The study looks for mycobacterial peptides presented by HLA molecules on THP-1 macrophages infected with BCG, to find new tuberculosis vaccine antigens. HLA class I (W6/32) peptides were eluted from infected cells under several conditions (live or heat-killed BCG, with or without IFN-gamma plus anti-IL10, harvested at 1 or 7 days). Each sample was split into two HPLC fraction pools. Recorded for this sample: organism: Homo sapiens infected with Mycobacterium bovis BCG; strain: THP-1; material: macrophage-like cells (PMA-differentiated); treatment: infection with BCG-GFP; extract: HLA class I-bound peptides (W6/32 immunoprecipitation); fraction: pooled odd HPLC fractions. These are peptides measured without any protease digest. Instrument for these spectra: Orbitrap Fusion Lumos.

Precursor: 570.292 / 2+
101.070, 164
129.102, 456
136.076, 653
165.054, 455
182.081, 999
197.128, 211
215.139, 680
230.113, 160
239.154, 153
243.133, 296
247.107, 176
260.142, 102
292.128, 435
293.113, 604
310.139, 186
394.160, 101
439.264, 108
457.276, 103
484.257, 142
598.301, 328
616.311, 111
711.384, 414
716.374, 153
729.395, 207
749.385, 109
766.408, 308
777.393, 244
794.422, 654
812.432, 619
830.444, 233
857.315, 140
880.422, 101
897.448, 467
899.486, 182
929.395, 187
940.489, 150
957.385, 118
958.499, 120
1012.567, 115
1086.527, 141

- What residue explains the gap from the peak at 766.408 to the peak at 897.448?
  Measured gap 131.040 versus residue mass 131.040: a match to methionine (M).

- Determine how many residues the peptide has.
  9 residues long.

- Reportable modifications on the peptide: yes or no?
  No reportable modification.

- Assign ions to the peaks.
  101.07 (imm. Q); 136.08 (imm. Y); 182.08 (y_1); 215.14 (a_2); 230.11 (internal-TQ); 243.13 (b_2); 260.14 (internal-MK); 292.13 (y_2-H2O); 293.11 (y_2-NH3); 310.14 (y_2); 394.16 (y_3-NH3); 457.28 (internal-KNLT); 484.26 (b_4-H2O); 598.30 (b_5-H2O); 616.31 (b_5); 711.38 (b_6-H2O); 729.40 (b_6); 749.39 (y_6-NH3); 766.41 (y_6); 812.43 (b_7-H2O); 830.44 (b_7); 880.42 (y_7-NH3); 897.45 (y_7); 940.49 (b_8-H2O); 958.50 (b_8)

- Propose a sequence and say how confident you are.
  ELMKNLTQY
How sure: 99%

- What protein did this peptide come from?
  mRNA-decapping enzyme 1B (DCP1B, Q8IZD4, Homo sapiens), residues 125 to 133.

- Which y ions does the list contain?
  y1, y2, y6 and y7.

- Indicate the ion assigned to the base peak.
  The peak at m/z 182.081 is assigned to y_1, which represents the last residue (Y), charge 1+.

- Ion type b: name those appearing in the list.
  b2, b5, b6, b7 and b8.